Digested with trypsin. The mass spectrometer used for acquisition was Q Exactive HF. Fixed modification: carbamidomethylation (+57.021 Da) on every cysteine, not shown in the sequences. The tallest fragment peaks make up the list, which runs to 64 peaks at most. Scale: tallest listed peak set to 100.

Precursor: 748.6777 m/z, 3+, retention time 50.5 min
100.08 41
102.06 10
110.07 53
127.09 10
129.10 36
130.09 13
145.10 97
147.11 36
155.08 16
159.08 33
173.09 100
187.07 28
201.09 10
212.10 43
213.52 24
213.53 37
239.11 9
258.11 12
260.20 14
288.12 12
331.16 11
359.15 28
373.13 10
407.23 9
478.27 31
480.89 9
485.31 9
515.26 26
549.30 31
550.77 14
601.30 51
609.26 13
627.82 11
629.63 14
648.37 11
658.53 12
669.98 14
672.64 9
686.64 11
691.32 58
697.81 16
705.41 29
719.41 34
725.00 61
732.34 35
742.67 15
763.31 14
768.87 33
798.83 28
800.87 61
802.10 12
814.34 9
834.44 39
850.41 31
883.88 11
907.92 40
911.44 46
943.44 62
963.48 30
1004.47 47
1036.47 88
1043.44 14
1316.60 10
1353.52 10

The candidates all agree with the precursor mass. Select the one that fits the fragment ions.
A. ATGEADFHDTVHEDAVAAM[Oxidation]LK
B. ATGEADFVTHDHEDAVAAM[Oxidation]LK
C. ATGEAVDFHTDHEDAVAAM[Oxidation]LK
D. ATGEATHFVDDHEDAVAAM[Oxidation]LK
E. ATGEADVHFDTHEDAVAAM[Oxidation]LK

Option E, ATGEADVHFDTHEDAVAAM[Oxidation]LK.

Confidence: secure, 99%
Peaks accounted for:
b2: 173.09
a2: 145.10
y19²⁺: 1036.47
y17²⁺: 943.44
y14²⁺: 800.87
y20³⁺: 725.00
y19³⁺: 691.32
imm(H): 110.07
y11²⁺: 601.30
y19-CH4SO²⁺: 1004.47
y17-CH4SO²⁺: 911.44
b3-H2O: 212.10
y16²⁺: 907.92
y8: 834.44
y1-H2O: 129.10
y1: 147.11
y13²⁺: 732.34
y7: 719.41
int(TG): 159.08
y14-CH4SO²⁺: 768.87
y15²⁺: 850.41
y5: 549.30
y4: 478.27
y9: 963.48
int(GE): 187.07
b4: 359.15
b15²⁺: 798.83
b2-H2O: 155.08
p-H2O³⁺: 742.67
b14²⁺: 763.31
b10: 1043.44
y10²⁺: 550.77
y2: 260.20
y1-NH3: 130.09
int(GEA): 258.11
int(TGE): 288.12
b17²⁺: 883.88
y6: 648.37
a4: 331.16
int(GEAD): 373.13
imm(E): 102.06
int(EA): 201.09
y3: 407.23
int(TH): 239.11
y5-CH4SO: 485.31